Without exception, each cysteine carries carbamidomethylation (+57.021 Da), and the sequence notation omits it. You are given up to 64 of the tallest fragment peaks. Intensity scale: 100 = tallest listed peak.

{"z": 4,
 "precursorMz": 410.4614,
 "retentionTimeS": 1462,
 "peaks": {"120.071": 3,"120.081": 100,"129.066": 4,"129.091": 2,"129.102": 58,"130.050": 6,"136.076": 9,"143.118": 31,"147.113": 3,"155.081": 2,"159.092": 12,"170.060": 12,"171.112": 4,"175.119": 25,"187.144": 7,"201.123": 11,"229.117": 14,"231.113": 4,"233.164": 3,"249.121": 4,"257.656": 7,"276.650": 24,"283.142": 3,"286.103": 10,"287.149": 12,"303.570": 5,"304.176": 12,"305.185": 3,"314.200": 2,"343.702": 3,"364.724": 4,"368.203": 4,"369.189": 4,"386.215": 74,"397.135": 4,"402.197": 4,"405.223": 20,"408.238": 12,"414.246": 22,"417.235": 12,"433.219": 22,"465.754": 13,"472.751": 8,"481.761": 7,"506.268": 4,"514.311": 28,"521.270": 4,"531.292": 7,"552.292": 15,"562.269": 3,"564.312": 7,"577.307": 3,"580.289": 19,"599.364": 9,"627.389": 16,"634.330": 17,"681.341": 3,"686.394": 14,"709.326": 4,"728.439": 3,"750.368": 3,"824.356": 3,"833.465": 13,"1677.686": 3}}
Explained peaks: imm F 120.081, y1 175.119, y4^2+ 257.656, b2-NH3 287.149, b2 304.176, y5^2+ 314.200, y6^2+ 364.724, y3-H2O 368.203, y3-NH3 369.189, y3 386.215, a3 405.223, y7^2+ 408.238, b3 433.219, y8^2+ 465.754, y4 514.311, y9-H2O^2+ 521.270, a4 552.292, b4-H2O 562.269, b4 580.289, y5 627.389, b5 709.326, y6 728.439, b6 824.356
Putative peptide: FREFEDSTLKPNR
How sure: 99%
Alternative assignments: -
Monoisotopic mass: 1637.8162 Da; Mass error: +0.2 ppm; Intensity explained: 52%; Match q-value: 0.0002; Species: Homo sapiens; Observed mass: 1637.816 Da; Order taken from the database: F1-R2, P11-N12

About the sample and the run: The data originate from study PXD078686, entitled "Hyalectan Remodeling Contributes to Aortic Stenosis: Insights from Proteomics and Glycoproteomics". Organism: Homo sapiens. The sample: material: aortic valve leaflet; extract: 4 M guanidine hydrochloride extract (core matrisome), deglycosylated. The protease used was trypsin. Spectra from Q Exactive HF, fragmentation method HCD.